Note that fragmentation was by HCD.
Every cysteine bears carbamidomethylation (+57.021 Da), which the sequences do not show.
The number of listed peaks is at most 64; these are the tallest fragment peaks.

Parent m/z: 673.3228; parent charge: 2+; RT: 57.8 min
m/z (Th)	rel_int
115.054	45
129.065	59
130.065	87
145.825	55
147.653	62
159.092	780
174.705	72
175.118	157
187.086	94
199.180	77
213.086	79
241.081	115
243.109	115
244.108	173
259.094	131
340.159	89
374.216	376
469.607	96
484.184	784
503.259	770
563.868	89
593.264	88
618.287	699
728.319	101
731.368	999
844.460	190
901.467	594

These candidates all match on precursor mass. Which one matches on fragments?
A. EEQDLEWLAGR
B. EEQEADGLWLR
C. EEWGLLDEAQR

C, i.e. EEWGLLDEAQR. Matched fragment ions of the b and y series: 3 for A, 2 for B and 8 for C.

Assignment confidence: near certain, 99%
Assigned peaks: 159.092: immonium W, 175.118: y1, 241.081: b2-H2O, 244.108: internal WG, 259.094: b2, 374.216: y3, 484.184: b4-H2O, 503.259: y4, 618.287: y5, 731.368: y6, 844.460: y7, 901.467: y8